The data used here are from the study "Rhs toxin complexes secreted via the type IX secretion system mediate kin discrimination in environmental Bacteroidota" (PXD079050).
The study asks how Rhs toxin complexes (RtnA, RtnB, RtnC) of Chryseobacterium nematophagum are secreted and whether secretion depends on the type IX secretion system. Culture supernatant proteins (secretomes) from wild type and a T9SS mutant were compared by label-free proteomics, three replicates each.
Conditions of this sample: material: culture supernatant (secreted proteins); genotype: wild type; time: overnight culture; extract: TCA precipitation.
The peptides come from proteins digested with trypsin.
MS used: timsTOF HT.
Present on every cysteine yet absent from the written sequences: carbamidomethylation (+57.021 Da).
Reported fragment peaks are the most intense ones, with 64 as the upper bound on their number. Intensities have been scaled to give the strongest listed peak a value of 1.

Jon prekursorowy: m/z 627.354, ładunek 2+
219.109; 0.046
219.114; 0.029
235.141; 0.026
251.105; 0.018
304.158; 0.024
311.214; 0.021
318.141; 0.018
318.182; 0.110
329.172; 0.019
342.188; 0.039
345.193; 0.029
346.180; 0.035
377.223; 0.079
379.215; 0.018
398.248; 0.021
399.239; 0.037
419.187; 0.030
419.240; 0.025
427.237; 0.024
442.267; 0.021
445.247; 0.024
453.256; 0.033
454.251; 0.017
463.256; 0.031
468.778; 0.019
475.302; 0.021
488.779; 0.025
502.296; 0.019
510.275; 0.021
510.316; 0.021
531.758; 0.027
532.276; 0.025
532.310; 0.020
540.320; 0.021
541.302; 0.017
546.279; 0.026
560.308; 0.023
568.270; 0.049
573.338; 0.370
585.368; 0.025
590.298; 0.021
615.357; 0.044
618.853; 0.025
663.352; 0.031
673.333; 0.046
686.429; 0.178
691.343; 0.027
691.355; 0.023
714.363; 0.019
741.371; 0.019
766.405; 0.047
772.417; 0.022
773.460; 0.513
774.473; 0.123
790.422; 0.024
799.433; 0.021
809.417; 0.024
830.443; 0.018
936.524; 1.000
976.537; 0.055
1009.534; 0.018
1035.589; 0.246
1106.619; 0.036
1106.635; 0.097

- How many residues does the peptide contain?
  Residue count: 11.

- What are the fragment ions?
  m/z 936.524: y8
m/z 773.460: y7
m/z 573.338: y5
m/z 1035.589: y9
m/z 686.429: y6
m/z 318.182: b3
m/z 1106.635: y10
m/z 377.223: y3
m/z 663.352: b6-H2O
m/z 463.256: internal-VYSL
m/z 219.114: b2
m/z 427.237: internal-PVMV
m/z 251.105: internal-YS

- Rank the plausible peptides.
  FAVYSLPVMVK
Estimated confidence: 99%
Also possible: none in contention

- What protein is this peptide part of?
  T9SS C-terminal target domain-containing protein (D1632_15930, A0A3M7L8W7), residues 77 to 87; it is shared, with other genes numbering 1.